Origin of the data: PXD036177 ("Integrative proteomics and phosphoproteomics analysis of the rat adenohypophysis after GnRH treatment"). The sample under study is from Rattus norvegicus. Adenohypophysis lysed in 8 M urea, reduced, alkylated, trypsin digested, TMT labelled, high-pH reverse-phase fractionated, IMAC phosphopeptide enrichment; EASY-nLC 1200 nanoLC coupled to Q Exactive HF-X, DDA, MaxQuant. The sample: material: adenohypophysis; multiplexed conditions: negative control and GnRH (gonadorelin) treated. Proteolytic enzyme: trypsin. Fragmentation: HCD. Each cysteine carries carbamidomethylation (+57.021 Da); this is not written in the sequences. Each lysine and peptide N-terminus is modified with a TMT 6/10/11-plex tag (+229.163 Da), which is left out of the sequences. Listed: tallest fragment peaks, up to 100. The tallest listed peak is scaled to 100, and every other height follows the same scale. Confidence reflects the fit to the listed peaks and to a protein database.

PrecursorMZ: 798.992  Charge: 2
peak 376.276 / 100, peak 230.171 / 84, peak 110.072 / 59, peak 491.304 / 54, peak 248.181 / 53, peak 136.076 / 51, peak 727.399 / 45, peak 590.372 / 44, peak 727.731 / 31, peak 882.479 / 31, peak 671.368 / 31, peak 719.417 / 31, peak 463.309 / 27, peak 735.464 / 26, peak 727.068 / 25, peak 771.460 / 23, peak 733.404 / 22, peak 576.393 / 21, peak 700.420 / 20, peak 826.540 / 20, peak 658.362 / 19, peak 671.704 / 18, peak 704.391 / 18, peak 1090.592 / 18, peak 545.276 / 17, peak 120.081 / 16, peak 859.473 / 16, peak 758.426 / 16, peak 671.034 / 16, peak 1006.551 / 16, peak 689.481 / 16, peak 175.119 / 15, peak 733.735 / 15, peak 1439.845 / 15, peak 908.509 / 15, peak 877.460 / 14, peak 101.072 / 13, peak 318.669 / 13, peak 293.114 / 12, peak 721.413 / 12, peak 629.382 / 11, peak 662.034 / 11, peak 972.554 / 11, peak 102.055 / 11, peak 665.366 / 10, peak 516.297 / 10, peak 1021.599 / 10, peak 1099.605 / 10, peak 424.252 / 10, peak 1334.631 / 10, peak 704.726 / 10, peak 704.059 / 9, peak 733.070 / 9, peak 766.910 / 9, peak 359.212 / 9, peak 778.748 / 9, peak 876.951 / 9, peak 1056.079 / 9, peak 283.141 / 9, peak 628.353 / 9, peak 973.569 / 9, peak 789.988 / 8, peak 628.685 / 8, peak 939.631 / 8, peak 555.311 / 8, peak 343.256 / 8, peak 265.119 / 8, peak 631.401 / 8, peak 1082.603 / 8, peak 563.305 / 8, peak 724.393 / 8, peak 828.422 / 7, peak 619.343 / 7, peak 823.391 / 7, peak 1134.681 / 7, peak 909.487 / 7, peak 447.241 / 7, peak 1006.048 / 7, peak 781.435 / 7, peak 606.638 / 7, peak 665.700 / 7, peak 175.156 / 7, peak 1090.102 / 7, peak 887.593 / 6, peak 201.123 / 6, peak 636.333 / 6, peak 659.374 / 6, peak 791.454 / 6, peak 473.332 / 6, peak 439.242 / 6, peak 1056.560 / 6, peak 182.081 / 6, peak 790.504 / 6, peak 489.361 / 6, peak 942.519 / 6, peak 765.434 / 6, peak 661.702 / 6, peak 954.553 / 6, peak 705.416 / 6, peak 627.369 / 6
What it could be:
#1 EGEIIHLISK (confidence 0.99)
PTMs: only the fixed ones
Monoisotopic mass: 1595.9652 Da
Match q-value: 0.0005
Protein match: CD2-associated protein (Cd2ap, F1LRS8)
Species: Rattus norvegicus
Precursor neutral mass: 1595.969 Da
Order taken from the database: G2-E3
Labelled peaks: 102.055 (imm. E), 110.072 (imm. H), 230.171 (whole tag), 359.212 (b1+), 376.276 (y1+), 463.309 (y2+), 545.276 (b3+), 576.393 (y3+), 658.362 (b4+), 689.481 (y4+), 771.460 (b5+), 789.988 (precursor-H2O++), 826.540 (y5+), 908.509 (b6+), 939.631 (y6+), 1021.599 (b7+), 1134.681 (b8+)